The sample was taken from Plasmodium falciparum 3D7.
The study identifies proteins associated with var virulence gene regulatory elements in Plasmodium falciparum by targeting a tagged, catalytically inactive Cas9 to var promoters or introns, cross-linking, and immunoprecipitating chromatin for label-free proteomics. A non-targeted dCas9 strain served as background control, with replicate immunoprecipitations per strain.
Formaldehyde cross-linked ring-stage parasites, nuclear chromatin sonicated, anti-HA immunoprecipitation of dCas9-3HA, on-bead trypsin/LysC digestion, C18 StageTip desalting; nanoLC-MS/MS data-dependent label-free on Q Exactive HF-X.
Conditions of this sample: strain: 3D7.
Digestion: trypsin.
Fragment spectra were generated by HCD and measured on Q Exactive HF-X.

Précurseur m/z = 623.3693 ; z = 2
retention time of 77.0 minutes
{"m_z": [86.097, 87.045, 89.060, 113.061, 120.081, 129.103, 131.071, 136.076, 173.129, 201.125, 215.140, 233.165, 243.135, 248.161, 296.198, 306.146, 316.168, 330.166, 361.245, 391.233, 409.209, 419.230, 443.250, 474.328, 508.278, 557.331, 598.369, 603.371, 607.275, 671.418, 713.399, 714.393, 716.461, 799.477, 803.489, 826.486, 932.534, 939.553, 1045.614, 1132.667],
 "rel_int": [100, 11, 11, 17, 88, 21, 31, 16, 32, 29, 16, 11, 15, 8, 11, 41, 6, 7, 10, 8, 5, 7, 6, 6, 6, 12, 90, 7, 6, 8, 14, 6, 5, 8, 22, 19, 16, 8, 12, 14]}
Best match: LSLESIEILTK, probability 0.99
Mods: none | Matched intensity: 40% | Bonds covered: 9 of 10 | Protein match: Tripartite motif protein, putative (PF3D7_1307900, Q8IEN6) | Location: 168-178 | Taxon: Plasmodium falciparum
Explained peaks: 86.10 imm. L/I, 173.13 a2, 201.13 b2, 803.49 y7, 129.10 y1-18, 932.53 y8, 1132.67 y10, 1045.61 y9, 296.20 b3-18, 361.25 y3, 248.16 y2, 603.37 y5, 330.17 internal-SLE, 474.33 y4, 443.25 b4, 716.46 y6